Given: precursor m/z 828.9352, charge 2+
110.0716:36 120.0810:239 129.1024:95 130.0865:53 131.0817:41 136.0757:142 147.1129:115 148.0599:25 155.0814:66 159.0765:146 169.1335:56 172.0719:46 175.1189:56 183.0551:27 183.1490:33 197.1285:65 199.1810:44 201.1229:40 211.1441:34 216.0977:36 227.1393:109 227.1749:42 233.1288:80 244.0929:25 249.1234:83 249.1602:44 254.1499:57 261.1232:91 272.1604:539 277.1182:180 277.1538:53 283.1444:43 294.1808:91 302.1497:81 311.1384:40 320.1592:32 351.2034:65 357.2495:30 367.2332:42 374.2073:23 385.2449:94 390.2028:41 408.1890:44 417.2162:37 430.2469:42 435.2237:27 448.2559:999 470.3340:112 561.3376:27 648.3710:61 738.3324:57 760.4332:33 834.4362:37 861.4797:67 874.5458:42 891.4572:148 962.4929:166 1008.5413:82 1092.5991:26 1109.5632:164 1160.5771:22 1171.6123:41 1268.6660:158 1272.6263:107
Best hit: SALLYFAGGESLPGFK (confidence 0.99)
Mods: none
Formula: C79H117N17O22
Calculated mass: 1655.8559 Da
Error: -0.0 ppm
Intensity explained: 69%
Backbone bonds with an ion: 13 of 15
Order not fixed by the main ion series: S1-A2, G9-E10
Matched peaks: y4 448.2559, b3 272.1604, imm. F 120.0810, y10 962.4929, y11 1109.5632, y9 891.4572, b2 159.0765, imm. Y 136.0757, y1 147.1129, y12 1272.6263, y1-18 129.1024, b4 385.2449, y2 294.1808, internal-PGF 302.1497, internal-PG 155.0814, y3 351.2034, y6 648.3710, b3-18 254.1499, y1-17 130.0865, y2-17 277.1538, internal-LL-28 199.1810, internal-YF-28 283.1444, y4-18 430.2469, b4-18 367.2332, internal-LL 227.1749, a2 131.0817, internal-SL 201.1229, internal-YF 311.1384, y8 834.4362, internal-LP 211.1441, internal-LP-28 183.1490, a4 357.2495, y5 561.3376, internal-GGE 244.0929

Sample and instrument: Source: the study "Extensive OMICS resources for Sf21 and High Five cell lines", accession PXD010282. Organisms in this study: Spodoptera frugiperda and Trichoplusia ni. Sample details: strain: Sf21; material: cells; extract: tryptic peptides, high pH reversed-phase prefractionated; method: MaxQuant Andromeda peak list, HCD FTMS. Digestion protease: trypsin. Fragments with a clear isotope pattern were recalculated as singly charged ions.